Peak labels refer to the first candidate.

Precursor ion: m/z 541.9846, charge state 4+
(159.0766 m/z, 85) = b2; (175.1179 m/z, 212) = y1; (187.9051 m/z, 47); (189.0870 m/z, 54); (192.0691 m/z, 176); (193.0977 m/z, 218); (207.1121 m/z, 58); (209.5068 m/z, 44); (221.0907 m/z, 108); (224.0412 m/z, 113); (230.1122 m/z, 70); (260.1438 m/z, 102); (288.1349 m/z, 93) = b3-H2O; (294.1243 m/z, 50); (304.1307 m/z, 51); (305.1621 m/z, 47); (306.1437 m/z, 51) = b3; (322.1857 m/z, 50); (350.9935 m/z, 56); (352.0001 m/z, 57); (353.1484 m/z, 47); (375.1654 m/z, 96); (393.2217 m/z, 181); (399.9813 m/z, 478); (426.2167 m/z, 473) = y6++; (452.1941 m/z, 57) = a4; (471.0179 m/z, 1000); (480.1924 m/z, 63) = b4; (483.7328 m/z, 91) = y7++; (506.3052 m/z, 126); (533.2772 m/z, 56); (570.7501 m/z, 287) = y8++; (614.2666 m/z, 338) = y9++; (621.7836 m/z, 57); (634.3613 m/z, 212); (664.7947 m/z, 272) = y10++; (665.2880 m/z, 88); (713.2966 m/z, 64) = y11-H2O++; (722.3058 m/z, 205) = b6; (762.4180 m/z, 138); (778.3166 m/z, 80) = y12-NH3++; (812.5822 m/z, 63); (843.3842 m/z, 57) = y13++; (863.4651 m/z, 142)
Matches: {"ASFC(+71.04)LEDTSC(+71.04)DYGYHRR": 0.99}
Modifications: propionamide on C4 and propionamide on C10 | Chemical formula: C91H133N27O31S2 | Matched intensity: 38% | Bond coverage: 10 of 16 | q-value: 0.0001 | Protein: Protein-lysine 6-oxidase (Lox, P28301) | Precursor neutral mass: 2163.909 Da | Order not shown by the fragments: A1-S2, L5-E6, Y12-R16

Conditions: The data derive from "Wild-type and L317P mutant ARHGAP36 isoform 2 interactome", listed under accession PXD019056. The biological source of the sample is Mus musculus. Sample conditions: strain: NIH-3T3; material: fibroblast cells; treatment: retroviral transduction of ARHGAP36-LAP; time: 24 hours after transduction; medium: DMEM with 10% calf serum; extract: LAP tandem affinity purification (anti-GFP and S-protein beads), on-bead digest. The sample was digested using trypsin.